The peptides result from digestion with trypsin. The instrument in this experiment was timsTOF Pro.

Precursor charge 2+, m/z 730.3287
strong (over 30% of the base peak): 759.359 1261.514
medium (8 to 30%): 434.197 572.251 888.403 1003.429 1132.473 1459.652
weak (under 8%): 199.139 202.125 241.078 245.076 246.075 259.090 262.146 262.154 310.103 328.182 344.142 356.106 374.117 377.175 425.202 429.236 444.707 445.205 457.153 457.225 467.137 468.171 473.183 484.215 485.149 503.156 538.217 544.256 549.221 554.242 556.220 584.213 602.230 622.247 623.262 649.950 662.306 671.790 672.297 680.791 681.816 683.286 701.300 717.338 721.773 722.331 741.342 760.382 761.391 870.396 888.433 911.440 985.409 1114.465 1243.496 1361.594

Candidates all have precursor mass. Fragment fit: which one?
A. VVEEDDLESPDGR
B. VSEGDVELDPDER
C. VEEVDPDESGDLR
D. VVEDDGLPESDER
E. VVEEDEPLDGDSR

E (VVEEDEPLDGDSR).

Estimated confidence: confident, 99%
Identified fragments:
* 199.14 = b2
* 241.08 = internal EE-H2O
* 245.08 = internal ED
* 259.09 = internal EE
* 262.15 = y2
* 328.18 = b3
* 356.11 = internal EED-H2O
* 374.12 = internal EED
* 377.18 = y3
* 429.24 = a4
* 434.20 = y4
* 444.71 = y8(2+)
* 457.23 = b4
* 473.18 = internal VEED
* 503.16 = internal EEDE
* 544.26 = a5
* 549.22 = y5
* 554.24 = b5-H2O
* 572.25 = b5
* 622.25 = y11-H2O(2+)
* 662.31 = y6
* 671.79 = y12-H2O(2+)
* 672.30 = y12-NH3(2+)
* 680.79 = y12(2+)
* 683.29 = b6-H2O
* 701.30 = b6
* 741.34 = y7-H2O
* 759.36 = y7
* 870.40 = y8-H2O
* 888.40 = y8
* 911.44 = b8
* 985.41 = y9-H2O
* 1003.43 = y9
* 1114.47 = y10-H2O
* 1132.47 = y10
* 1243.50 = y11-H2O
* 1261.51 = y11
* 1459.65 = precursor